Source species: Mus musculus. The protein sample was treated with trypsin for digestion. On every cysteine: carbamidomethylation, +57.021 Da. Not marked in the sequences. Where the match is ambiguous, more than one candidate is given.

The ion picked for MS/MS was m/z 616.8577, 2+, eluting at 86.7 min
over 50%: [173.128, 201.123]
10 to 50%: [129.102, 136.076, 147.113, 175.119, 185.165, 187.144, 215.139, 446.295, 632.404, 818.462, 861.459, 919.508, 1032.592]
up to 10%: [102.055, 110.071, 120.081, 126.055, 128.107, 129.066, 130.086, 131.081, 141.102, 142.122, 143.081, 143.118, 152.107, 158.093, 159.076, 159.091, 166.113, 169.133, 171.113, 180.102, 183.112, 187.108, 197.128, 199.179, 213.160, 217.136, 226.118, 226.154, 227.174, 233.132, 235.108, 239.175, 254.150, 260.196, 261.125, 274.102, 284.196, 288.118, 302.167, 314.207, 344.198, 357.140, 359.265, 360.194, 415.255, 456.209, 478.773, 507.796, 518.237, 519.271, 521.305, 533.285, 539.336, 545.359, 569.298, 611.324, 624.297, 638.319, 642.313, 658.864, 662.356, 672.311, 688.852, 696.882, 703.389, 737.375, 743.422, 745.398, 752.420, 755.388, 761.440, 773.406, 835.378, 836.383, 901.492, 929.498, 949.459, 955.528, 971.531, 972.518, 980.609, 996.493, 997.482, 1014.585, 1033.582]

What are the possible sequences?
SILTGESVSVIK (99%)

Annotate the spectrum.
147.113 y1 +K; 260.196 y2 +I; 359.265 y3 +V; 446.295 y4 +S; 761.440 y7 +ESV; 818.462 y8 +G; 919.508 y9 +T; 1032.592 y10 +L; 201.123 b2 +SI; 314.207 b3 +L; 415.255 b4 +T; 129.102 y1-H2O; 130.086 y1-NH3; 743.422 y7-H2O; 901.492 y9-H2O; 1014.585 y10-H2O; 507.796 y10-H2O 2+; 183.112 b2-H2O; 173.128 a2; 131.081 int. TG-CO; 159.076 int. TG; 185.165 int. VI-CO; 187.108 int. SV; 187.144 int. LT-CO; 197.128 int. LT-H2O; 199.179 int. IL-CO; 213.160 int. VI; 215.139 int. LT; 227.174 int. IL; 274.102 int. GES; 288.118 int. TGE; 102.055 imm. E